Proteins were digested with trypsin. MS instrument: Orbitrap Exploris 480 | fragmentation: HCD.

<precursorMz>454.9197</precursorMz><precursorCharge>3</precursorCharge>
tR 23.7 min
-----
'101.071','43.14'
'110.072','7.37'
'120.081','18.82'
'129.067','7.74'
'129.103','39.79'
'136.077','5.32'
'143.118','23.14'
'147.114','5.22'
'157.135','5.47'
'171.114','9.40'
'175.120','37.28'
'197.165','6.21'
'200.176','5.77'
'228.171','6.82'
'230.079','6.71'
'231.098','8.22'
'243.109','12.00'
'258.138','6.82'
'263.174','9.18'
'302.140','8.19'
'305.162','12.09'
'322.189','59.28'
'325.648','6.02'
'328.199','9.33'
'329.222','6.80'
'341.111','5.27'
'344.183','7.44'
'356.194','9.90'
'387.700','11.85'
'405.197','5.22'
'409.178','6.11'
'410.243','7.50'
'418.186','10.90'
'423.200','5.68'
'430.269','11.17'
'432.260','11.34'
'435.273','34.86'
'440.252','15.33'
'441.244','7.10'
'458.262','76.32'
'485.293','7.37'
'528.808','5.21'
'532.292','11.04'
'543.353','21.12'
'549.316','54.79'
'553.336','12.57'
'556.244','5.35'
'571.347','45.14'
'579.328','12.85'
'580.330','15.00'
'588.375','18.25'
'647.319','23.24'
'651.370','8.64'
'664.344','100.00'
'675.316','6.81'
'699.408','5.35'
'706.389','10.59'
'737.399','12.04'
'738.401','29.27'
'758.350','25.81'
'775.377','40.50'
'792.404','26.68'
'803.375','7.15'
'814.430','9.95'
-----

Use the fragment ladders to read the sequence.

The precursor at m/z 454.9197 with charge 3+ has a neutral mass of 1361.737 Da.

We read the y series from the C-terminus, starting from water plus a proton (19.018):
y1 175.120: +156.102 = R
y2 322.189: +147.069 = F
y3 435.273: +113.084 = L/I
y4 549.316: +114.043 = N
y5 664.344: +115.028 = D
y6 792.404: +128.060 = Q
Between the last y ion and the whole peptide (MH+): 570.34 = a gap, not read here

b series from the N-terminal end, starting value H+ (1.007):
b2 228.171: +227.164 = a gap that may be K + V (this step gives no order)
b3 329.222: +101.051 = T
b4 458.262: +129.040 = E
b5 571.347: +113.085 = L/I
b6 699.408: +128.061 = Q
b7 814.430: +115.022 = D

Result: [227.164]TELQDNLFR, incomplete where a mass is shown. L is written for L/I.

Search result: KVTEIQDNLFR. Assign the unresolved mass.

Gap 227.164 -> KV (227.163)
The whole peptide comes to 1361.730 Da, against 1361.737 measured.

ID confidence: confident
Ion assignments:
664.344: y5
458.262: b4
322.189: y2
549.316: y4
571.347: b5
101.071: imm. Q
775.377: y6-NH3
175.120: y1
435.273: y3
792.404: y6
647.319: y5-NH3
543.353: a5
120.081: imm. F
440.252: b4-H2O
553.336: b5-H2O
305.162: y2-NH3
387.700: y6-H2O^2+
430.269: a4
532.292: y4-NH3
814.430: b7
231.098: int TE
344.183: int TEI
228.171: b2
329.222: b3
230.079: int DN
200.176: a2
699.408: b6